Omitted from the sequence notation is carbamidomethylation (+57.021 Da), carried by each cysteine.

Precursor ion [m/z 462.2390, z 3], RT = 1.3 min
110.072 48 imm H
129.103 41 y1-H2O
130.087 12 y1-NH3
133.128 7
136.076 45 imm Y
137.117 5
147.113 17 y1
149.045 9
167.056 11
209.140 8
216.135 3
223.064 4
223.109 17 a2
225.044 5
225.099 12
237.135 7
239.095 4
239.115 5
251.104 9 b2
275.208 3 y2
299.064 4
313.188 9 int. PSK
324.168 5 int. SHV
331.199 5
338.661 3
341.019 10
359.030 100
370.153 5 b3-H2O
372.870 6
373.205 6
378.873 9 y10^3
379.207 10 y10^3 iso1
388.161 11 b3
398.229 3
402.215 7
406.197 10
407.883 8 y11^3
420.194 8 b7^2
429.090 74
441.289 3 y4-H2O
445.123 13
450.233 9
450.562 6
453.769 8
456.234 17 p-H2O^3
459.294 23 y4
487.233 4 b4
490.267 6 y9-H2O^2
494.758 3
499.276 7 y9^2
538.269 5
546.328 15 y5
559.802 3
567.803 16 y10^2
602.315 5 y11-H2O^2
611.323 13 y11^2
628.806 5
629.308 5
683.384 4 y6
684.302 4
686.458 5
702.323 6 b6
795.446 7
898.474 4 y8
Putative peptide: YSHVSQHSPSKK (confidence 99%)
Modifications: none; Theoretical neutral mass: 1383.6895 Da; Error: +4.1 ppm; Cleavages seen: 9 of 11; Source protein: Protein RRP5 homolog (PDCD11, Q14690); Neutral mass: 1383.695 Da; Order not fixed by the main ion series: S5-Q6, P9-S10

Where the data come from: The biological source of the sample is Homo sapiens. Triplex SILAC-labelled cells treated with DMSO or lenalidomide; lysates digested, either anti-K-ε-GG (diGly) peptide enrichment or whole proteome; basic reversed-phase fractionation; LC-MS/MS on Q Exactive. Sample conditions: extract: whole proteome; method: triplex SILAC (light/medium/heavy), basic reversed-phase fractionation, Q Exactive; silac mix: light DMSO, medium lenalidomide 1 uM, heavy lenalidomide 10 uM; fraction: 14. For digestion, trypsin was used. Method used for fragmentation: HCD.